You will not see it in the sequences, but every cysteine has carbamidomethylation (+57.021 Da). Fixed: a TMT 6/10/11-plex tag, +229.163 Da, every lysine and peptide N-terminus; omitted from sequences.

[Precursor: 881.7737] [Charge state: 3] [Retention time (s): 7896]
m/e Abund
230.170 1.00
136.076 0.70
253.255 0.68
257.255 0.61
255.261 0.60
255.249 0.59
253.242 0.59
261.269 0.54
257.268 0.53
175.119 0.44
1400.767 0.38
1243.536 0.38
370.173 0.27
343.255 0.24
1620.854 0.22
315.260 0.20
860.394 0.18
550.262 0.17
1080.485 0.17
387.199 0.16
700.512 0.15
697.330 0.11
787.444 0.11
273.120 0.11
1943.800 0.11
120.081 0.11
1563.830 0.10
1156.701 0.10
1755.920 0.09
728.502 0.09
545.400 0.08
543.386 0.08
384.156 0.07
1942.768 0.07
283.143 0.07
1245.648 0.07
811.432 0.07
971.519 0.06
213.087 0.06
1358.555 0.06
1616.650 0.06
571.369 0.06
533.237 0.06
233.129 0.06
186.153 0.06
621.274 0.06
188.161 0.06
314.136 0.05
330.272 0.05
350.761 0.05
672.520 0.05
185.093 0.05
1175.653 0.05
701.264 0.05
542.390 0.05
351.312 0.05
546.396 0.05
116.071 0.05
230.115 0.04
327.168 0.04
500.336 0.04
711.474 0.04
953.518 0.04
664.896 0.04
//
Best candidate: LKPTEEEDYGYYFYPDR (secure, 99%)
Modifications: only the fixed ones
Molecular formula: C118[13C]8H177N23[15N]2O37
Calculated mass: 2642.2946 Da
Intensity explained: 49%
Neutral mass: 2642.299 Da
Residues the ladder does not order: P3-E5, E7-D8, P15-D16
Peaks accounted for: 230.17 cleaved tag; 136.08 immonium Y; 175.12 y1; 1400.77 b8; 1243.54 y9; 370.17 y3-NH3; 343.26 b1; 1620.85 b10; 315.26 a1; 860.39 y6; 550.26 y4; 1080.49 y8; 387.20 y3; 700.51 b2; 697.33 y5; 273.12 y2-NH3; 1943.80 y15; 120.08 immonium F; 1563.83 b9; 1156.70 b6; 384.16 int(YGY); 1616.65 y12; 533.24 y4-NH3; 350.76 b2^2+; 672.52 a2; 701.26 int(PTEEED)

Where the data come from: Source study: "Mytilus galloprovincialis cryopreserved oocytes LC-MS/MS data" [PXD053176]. The sample material stems from Mytilus galloprovincialis. Sample details: material: oocytes; multiplexed conditions: seawater control, DMSO 1.5 M, ethylene glycol 1.5 M, each cryoprotectant with flash freezing or monitored slow freezing; fraction: 4. The sample was digested using trypsin. Recorded on LTQ Orbitrap Elite.